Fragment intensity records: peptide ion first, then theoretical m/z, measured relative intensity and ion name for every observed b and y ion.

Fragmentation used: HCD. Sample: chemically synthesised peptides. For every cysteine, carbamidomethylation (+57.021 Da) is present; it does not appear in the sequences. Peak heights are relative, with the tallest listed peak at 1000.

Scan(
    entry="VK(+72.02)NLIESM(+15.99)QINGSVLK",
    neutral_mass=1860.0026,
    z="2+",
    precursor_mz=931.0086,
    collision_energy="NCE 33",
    mz_values=np.array([147.113,260.197,300.192,359.265,414.235,446.297,503.319,527.319,617.362,640.403,730.446,769.445,856.477,858.504,1005.540,1092.572,1221.614,1334.698,1447.782,1561.825]),
    intensity_values=np.array([115,105,898,59,1000,79,194,530,398,71,165,29,22,110,88,325,519,310,96,190]),
    ann=["y1","y2","b2","y3","b3","y4","y5","b4","y6","b5","y7","b6","b7","y8","y9","y10","y11","y12","y13","y14"]
)

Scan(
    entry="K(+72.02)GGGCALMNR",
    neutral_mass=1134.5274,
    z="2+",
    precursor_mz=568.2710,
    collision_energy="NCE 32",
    mz_values=np.array([175.119,258.145,289.162,315.166,382.681,420.202,439.702,533.286,603.255,604.324,821.376,878.397,935.419]),
    intensity_values=np.array([601,440,351,523,13,737,42,463,7,357,232,281,1000]),
    ann=["y1","b2","y2","b3","y6++","y3","y8++","y4","b6","y5","y7","y8","y9"]
)

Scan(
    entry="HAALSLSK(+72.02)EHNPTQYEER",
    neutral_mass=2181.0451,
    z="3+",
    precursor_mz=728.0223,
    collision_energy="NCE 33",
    mz_values=np.array([175.119,209.103,280.140,297.174,304.162,393.224,433.204,461.717,480.257,518.738,573.799,587.268,593.341,596.267,630.820,680.373,724.326,751.847,795.363,825.374,851.905,880.489,895.421,922.427,951.963,987.482,1009.531,1023.000,1036.469,1173.528,1302.571,1589.719]),
    intensity_values=np.array([225,801,179,30,197,114,55,31,44,23,142,85,64,101,131,48,54,25,86,52,48,43,102,1000,94,288,162,135,411,241,131,66]),
    ann=["y1","b2","b3","b6++","y2","b4","y3","y7++","b5","y8++","b10++","y9++","b6","y4","b11++","b7","y5","y11++","y12++","y6","y13++","b8","y14++","y7","y15++","y16++","b9","y17++","y8","y9","y10","y12"]
)

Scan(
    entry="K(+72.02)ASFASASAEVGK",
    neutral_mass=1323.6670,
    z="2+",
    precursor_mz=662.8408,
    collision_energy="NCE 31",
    mz_values=np.array([147.113,204.134,272.160,303.203,359.193,432.245,503.282,506.261,590.314,661.352,735.367,748.384,819.421,893.436,966.489,1022.479,1053.521,1124.558]),
    intensity_values=np.array([628,374,666,47,1000,321,176,89,310,95,220,255,156,71,377,78,407,123]),
    ann=["y1","y2","b2","y3","b3","y4","y5","b4","y6","y7","b7","y8","y9","b9","y10","b10","y11","y12"]
)

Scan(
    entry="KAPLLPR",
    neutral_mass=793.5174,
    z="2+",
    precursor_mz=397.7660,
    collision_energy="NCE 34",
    mz_values=np.array([175.119,200.139,272.172,298.200,385.256,498.340,595.393,666.430]),
    intensity_values=np.array([430,74,209,356,299,344,1000,307]),
    ann=["y1","b2","y2","y5++","y3","y4","y5","y6"]
)